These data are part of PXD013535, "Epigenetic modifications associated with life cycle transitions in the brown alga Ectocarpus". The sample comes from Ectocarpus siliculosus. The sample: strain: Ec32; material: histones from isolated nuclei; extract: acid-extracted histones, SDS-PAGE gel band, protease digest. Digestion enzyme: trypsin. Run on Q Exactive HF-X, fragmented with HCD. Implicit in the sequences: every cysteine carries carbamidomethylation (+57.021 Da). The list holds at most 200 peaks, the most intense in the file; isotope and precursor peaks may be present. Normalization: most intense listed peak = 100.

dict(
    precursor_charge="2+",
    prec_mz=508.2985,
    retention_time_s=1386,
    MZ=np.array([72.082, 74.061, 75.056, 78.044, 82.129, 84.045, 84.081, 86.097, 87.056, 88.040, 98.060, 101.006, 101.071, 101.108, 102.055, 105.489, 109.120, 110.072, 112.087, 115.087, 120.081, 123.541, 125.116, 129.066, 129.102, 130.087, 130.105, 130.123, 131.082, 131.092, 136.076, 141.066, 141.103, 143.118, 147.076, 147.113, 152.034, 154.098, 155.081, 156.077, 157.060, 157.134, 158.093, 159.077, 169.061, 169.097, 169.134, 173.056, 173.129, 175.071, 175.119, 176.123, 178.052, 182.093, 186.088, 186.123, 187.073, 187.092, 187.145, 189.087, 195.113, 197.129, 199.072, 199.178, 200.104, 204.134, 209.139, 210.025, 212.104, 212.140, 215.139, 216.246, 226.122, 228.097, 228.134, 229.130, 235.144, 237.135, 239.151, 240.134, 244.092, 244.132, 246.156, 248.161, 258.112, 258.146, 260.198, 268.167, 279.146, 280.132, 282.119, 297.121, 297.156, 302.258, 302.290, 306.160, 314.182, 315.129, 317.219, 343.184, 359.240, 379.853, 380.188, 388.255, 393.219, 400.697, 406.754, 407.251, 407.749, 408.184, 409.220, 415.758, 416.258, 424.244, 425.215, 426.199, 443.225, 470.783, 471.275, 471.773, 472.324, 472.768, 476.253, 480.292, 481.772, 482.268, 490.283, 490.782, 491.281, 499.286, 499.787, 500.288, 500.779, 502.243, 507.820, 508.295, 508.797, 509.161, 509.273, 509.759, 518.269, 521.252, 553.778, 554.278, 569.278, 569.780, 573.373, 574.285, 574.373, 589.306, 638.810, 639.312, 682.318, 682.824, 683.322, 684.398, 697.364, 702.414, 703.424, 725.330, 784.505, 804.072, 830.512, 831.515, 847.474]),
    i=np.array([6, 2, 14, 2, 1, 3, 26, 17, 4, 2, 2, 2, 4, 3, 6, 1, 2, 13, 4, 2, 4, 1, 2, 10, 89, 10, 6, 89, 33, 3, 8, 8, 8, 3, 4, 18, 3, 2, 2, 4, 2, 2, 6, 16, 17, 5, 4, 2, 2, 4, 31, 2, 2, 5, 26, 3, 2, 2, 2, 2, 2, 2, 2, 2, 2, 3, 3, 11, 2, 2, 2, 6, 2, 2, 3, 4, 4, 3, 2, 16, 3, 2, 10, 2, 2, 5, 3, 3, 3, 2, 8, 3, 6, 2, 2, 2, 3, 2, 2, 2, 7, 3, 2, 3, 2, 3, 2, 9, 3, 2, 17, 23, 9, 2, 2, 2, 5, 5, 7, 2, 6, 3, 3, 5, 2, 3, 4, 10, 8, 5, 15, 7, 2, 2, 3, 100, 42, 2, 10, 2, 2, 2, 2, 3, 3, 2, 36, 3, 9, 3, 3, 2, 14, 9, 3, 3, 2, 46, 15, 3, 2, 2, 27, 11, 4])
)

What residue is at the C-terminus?
The residue is arginine (R).

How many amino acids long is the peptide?
9 amino acid residues.

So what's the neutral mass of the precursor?
1014.582 Da, the result of (m/z minus 1.00728) times 2.

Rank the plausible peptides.
GQKETLIAR
Assignment confidence: 99%

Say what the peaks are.
175.119 = y1; 246.156 = y2; 359.240 = y3; 472.324 = y4; 573.373 = y5; 702.414 = y6; 830.512 = y7; 415.758 = y7++; 186.088 = b2; 314.182 = b3; 443.225 = b4; 229.130 = y2-NH3; 684.398 = y6-H2O; 406.754 = y7-H2O++; 470.783 = y8-H2O++; 471.275 = y8-NH3++; 169.061 = b2-NH3; 297.156 = b3-NH3; 425.215 = b4-H2O; 426.199 = b4-NH3; 158.093 = a2; 499.787 = prec-NH3++; 508.295 = prec++; 74.061 = immonium T; 84.045 = immonium E-H2O; 84.081 = immonium K-NH3; 86.097 = immonium L/I; 101.071 = immonium Q; 101.108 = immonium K; 102.055 = immonium E; 112.087 = immonium R-NH3; 176.123 = y1 isotope; 187.092 = b2 isotope; 416.258 = y7++ isotope; 471.773 = y8-NH3++ isotope; 500.288 = prec-NH3++ isotope; 508.797 = prec++ isotope; 574.373 = y5 isotope; 831.515 = y7 isotope

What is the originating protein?
Probable membrane-associated 30 kDa protein, chloroplast (Esi_0211_0017, D7FR71), residues 264 to 272.